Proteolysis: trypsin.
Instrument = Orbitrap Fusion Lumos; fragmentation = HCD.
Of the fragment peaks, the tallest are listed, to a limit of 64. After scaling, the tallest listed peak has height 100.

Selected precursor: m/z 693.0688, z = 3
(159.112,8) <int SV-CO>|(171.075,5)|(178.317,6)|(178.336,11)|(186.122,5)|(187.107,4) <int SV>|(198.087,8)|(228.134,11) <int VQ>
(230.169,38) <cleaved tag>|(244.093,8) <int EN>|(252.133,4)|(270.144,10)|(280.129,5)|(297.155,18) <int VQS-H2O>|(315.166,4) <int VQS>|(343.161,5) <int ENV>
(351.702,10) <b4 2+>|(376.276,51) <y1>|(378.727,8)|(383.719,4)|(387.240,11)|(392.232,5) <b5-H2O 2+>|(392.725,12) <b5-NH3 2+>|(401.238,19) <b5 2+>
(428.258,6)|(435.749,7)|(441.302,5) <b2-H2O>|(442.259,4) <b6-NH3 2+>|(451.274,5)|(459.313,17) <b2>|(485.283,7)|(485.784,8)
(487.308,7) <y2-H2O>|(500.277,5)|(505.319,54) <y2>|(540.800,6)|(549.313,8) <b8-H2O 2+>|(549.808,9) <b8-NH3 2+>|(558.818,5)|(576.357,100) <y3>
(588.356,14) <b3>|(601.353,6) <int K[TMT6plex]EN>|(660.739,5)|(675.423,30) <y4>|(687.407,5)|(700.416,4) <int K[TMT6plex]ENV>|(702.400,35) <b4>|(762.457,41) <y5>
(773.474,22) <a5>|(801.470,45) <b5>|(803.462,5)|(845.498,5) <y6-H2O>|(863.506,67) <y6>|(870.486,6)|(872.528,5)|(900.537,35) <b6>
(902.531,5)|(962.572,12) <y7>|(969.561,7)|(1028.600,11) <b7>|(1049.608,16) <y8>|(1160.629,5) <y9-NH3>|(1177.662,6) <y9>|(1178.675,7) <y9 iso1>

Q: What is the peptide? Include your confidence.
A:
1. TK[TMT6plex]ENVVQSVTSVAEK[TMT6plex] (confident, 98%)

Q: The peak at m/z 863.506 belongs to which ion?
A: m/z 863.506 is due to y6, that is, the last 6 residues (TSVAEK), charge 1+.